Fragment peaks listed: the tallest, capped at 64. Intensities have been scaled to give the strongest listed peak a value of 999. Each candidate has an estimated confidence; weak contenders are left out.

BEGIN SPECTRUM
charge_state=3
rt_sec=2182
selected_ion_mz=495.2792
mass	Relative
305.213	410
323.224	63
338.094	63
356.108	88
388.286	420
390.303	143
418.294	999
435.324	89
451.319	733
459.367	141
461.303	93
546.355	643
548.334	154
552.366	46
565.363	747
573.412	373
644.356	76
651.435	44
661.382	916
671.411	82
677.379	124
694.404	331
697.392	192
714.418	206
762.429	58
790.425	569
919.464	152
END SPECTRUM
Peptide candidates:
1) (+304.21)-IQDEENK(+304.21) 99%
Mods: a TMTpro tag on the N-terminus and a TMTpro tag on K7
Calculated mass: 1482.8175 Da
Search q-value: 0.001
From protein: ERO1-like protein alpha (ERO1A, Q96HE7)
Observed mass: 1482.816 Da
Residues whose order the peaks leave open: none
Fragment annotation: whole tag (305.21), a1 (390.30), b1 (418.29), y1 (451.32), b2 (546.36), y2-NH3 (548.33), y2 (565.36), b3-NH3 (644.36), b3 (661.38), y3-NH3 (677.38), y3 (694.40), a4 (762.43), b4 (790.43), b5 (919.46)

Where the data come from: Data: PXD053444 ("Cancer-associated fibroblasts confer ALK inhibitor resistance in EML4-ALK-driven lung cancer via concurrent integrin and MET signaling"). In terms of species, the sample is from Homo sapiens. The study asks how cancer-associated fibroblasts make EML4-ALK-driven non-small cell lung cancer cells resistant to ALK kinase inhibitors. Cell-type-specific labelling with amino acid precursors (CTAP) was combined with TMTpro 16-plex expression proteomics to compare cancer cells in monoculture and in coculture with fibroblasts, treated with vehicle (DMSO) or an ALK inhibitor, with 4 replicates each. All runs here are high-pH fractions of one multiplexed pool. Urea lysis, reduction/alkylation, Lys-C digestion, TMTpro 16-plex labelling, pooling, high-pH reversed-phase fractionation into 24 concatenated fractions; nanoLC C18 120-min gradient, Q Exactive HF-X, top-20 DDA. Conditions of this sample: run type: fraction series; extract: whole proteome (no phospho-enrichment); tmt channels: vehicle (DMSO) or ALK inhibitor (AL1), monoculture or coculture with fibroblasts, 4 replicates each; fraction: 08.